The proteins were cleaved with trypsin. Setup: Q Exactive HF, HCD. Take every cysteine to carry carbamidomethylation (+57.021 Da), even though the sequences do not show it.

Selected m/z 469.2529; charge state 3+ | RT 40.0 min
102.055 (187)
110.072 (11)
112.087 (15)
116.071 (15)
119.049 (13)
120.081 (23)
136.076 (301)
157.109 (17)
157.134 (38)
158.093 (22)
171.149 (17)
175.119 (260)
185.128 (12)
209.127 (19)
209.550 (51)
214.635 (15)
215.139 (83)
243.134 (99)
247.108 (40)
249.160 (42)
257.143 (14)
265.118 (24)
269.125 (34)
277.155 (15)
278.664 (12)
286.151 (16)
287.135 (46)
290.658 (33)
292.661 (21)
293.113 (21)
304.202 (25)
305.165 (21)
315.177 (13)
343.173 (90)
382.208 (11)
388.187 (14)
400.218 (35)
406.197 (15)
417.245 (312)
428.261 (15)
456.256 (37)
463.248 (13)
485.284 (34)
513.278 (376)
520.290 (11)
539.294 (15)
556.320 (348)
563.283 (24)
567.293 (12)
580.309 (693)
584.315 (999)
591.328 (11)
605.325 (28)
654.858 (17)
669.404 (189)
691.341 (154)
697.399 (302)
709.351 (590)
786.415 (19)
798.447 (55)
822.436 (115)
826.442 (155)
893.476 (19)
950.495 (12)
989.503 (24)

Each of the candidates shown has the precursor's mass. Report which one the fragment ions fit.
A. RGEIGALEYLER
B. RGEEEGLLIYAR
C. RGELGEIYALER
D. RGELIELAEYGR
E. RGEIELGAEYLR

RGEIGALEYLER, labeled A. Ion matches (b and y): 18 for A, 2 for B, 10 for C, 4 for D and 7 for E.

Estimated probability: 99%
Peaks accounted for:
imm. E	102.055
imm. R-NH3	112.087
imm. Y	136.076
y1-H2O	157.109
int(AL-CO)	157.134
y1-NH3	158.093
y1	175.119
int(AL)	185.128
y3(2+)	209.127
int(EI-CO)	215.139
int(EI)	243.134
int(YL-CO)	249.160
b5(2+)	257.143
int(EY-CO)	265.118
int(YL)	277.155
y2-H2O	286.151
y2-NH3	287.135
y4(2+)	290.658
b6(2+)	292.661
int(EY)	293.113
a3	315.177
b3	343.173
int(LEY-H2O)	388.187
y3-NH3	400.218
int(LEY)	406.197
y3	417.245
a4	428.261
b4	456.256
precursor-H2O(3+)	463.248
a5	485.284
b5	513.278
a6	556.320
y4-NH3	563.283
b6-NH3	567.293
y4	580.309
b6	584.315
a7	669.404
y5-H2O	691.341
b7	697.399
y5	709.351
a8	798.447
y6	822.436
b8	826.442
y7	893.476
y8	950.495
b9	989.503